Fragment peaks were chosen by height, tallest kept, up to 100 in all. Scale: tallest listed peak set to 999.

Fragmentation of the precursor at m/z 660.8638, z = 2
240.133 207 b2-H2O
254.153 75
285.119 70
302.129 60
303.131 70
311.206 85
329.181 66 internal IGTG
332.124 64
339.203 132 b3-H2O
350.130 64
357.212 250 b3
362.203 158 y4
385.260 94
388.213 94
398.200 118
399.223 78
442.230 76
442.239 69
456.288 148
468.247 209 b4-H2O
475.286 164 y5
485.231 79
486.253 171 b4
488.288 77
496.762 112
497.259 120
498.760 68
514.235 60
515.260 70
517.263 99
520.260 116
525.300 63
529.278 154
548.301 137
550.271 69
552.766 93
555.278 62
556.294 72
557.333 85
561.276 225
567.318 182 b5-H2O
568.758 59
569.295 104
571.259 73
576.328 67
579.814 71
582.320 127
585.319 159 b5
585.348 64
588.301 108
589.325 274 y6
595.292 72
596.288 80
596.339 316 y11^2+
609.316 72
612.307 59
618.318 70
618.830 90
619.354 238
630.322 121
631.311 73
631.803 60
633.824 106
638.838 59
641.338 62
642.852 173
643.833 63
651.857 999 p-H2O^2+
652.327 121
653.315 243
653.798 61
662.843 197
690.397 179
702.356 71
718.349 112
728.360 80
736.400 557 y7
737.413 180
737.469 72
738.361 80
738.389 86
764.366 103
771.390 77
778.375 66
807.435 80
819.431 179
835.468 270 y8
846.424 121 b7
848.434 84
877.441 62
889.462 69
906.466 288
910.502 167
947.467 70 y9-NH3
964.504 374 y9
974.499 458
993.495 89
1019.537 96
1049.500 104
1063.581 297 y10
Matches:
* EKVEVFNIGTGK - very high, 99%
Mods: none
Theoretical neutral mass: 1319.7085 Da
Error: +3.4 ppm
Bonds covered: 8 of 11
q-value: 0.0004

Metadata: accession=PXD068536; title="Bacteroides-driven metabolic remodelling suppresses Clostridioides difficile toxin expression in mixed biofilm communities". Sample species: Phocaeicola dorei CL02T00C15. Experimental condition: strain: CL02T00C15; medium: SAB+ broth. The peptides come from proteins digested with trypsin. Analysis was carried out on timsTOF Pro.